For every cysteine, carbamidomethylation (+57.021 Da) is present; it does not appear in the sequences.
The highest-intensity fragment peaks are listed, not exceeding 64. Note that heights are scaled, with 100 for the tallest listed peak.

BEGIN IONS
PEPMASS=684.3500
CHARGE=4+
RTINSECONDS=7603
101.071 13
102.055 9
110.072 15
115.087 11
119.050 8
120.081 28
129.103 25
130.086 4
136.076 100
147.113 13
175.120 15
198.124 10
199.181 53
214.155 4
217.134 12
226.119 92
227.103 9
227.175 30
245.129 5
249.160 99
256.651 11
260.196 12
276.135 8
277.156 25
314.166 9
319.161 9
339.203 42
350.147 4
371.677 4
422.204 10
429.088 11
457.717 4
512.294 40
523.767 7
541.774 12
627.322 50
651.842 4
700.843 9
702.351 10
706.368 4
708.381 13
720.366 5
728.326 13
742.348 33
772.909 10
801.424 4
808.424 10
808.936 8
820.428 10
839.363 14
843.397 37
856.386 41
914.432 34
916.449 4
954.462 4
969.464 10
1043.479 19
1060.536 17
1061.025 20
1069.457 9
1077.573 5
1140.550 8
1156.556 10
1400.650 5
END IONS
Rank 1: IYPQIPDHLKEPFLEATDN(deam)SHLR
Certainty: very strong, 99%
Not ruled out: n/a
Mods: deamidation on N19; Formula: C124H188N32O38; Monoisotopic mass: 2733.3762 Da; Protein match: Squalene monooxygenase (SQLE, Q14534); Species: Homo sapiens; Observed mass: 2733.371 Da; Order not shown by the fragments: I1-Y2, P3-I5, P6-L9, K10-E11, P12-F13, S20-L22
Identified fragments:
101.07,immonium Q
102.06,immonium E
110.07,immonium H
120.08,immonium F
136.08,immonium Y
175.12,y1
198.12,internal PQ-CO
217.13,internal PF-CO
226.12,internal PQ
227.10,internal EP
245.13,internal PF
249.16,a2
256.65,y4 2+
277.16,b2
314.17,y5 2+
339.20,internal PQI
350.15,internal PDH
371.68,y6 2+
422.20,y7 2+
457.72,y8 2+
512.29,y4
627.32,y5
700.84,y12 2+
720.37,internal PDHLKE
742.35,y6
843.40,y7
914.43,y8
1043.48,y9
1060.54,y18 2+
1077.57,b9
1156.56,y10

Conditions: In terms of species, the sample is from Homo sapiens. The sample was digested using trypsin. The peptide ions were fragmented by HCD.